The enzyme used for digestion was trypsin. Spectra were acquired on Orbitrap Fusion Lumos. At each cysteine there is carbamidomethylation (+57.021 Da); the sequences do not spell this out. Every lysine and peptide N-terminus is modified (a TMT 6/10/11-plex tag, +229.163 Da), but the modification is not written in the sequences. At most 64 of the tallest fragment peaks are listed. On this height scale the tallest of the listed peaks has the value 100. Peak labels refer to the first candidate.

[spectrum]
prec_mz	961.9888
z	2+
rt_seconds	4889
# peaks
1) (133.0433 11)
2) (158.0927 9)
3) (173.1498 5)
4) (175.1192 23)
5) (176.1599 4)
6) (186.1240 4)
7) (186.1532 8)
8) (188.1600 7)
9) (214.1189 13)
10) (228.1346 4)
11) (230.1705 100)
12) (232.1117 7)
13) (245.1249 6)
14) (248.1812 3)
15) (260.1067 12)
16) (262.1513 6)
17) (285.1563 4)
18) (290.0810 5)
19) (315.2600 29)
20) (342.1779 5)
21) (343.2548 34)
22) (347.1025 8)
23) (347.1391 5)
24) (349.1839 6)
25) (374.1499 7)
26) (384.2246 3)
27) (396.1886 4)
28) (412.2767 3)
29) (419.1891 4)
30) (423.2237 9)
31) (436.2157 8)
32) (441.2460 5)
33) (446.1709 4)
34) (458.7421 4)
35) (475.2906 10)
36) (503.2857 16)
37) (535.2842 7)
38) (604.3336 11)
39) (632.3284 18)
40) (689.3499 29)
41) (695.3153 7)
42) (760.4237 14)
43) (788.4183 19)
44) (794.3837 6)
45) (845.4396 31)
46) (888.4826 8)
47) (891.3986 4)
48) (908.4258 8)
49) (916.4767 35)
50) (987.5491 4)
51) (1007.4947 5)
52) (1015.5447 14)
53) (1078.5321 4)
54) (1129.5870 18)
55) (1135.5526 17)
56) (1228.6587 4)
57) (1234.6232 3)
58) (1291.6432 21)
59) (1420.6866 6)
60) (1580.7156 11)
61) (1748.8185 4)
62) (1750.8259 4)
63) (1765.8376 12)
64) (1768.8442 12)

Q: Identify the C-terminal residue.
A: Arginine, R.

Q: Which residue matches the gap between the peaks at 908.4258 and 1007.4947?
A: That is a gap of 99.0689, so it matches valine (V) (residue mass 99.0684).

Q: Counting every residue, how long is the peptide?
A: The peptide is 16 residues long.

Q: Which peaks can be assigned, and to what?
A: 175.1192 = y1, 262.1513 = y2, 349.1839 = y3, 436.2157 = y4, 535.2842 = y5, 695.3153 = y6, 794.3837 = y7, 908.4258 = y8, 1007.4947 = y9, 1078.5321 = y10, 1135.5526 = y11, 1234.6232 = y12, 1291.6432 = y13, 1420.6866 = y14, 1580.7156 = y15, 343.2548 = b1, 503.2857 = b2, 632.3284 = b3, 689.3499 = b4, 788.4183 = b5, 845.4396 = b6, 916.4767 = b7, 1015.5447 = b8, 1129.5870 = b9, 1228.6587 = b10, 158.0927 = y1-17, 245.1249 = y2-17, 419.1891 = y4-17, 891.3986 = y8-17, 315.2600 = a1, 475.2906 = a2, 604.3336 = a3, 760.4237 = a5, 888.4826 = a7, 987.5491 = a8, 186.1240 = int(VN-28), 214.1189 = int(VN), 228.1346 = int(VGA), 232.1117 = int(VC-28), 260.1067 = int(VC), 285.1563 = int(AVN), 290.0810 = int(CE), 342.1779 = int(GAVN), 347.1025 = int(CEG), 347.1391 = int(CVS), 374.1499 = int(NVC), 384.2246 = int(AVNV), 446.1709 = int(CEGV), 133.0433 = immonium C(cam), 230.1705 = cleaved tag

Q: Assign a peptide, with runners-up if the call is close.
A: LCEGVGAVNVCVSSSR (99%)

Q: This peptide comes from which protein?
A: Keratin, type II cuticular Hb1 (Krt81, Q9ERE2), residues 417 to 432; the same sequence is also encoded elsewhere (other genes: 1).

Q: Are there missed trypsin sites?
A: None.

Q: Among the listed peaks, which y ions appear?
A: y1, y2, y3, y4, y5, y6, y7, y8, y9, y10, y11, y12, y13, y14 and y15.